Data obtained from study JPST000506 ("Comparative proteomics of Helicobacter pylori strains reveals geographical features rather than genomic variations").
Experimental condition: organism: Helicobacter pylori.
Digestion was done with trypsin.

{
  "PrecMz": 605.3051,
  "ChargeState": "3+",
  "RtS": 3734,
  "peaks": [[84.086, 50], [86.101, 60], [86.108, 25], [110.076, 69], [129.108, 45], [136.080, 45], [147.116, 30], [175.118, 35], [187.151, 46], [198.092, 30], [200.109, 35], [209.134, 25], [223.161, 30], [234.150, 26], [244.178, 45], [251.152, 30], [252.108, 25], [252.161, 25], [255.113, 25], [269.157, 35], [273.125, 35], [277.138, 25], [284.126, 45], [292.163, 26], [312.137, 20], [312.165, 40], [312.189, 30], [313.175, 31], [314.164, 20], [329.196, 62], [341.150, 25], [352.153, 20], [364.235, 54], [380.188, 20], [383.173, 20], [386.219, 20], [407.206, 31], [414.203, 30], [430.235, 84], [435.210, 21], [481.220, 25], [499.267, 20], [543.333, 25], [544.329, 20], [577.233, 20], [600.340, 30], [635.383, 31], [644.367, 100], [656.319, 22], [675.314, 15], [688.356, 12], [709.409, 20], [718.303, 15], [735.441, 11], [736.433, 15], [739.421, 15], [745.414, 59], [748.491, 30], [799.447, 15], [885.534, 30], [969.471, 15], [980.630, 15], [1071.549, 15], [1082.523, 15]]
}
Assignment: IGGGTGPADGTNATTITPGR, 90%
Mods: none | Monoisotopic mass: 1812.8966 Da | Precursor error: -1.7 ppm | Backbone bonds with an ion: 6 of 19 | From protein: Urease subunit beta (ureB, P69996) | Position in protein: 157-176 | Observed mass: 1812.893 Da | Stretches of unproven order: I1-A13, P18-G19
Peak labels: 644.367: y6, 430.235: y4, 329.196: y3, 745.414: y7, 312.165: y3-NH3, 175.118: y1, 312.189: internal ITP, 543.333: y5, 1071.549: y11-NH3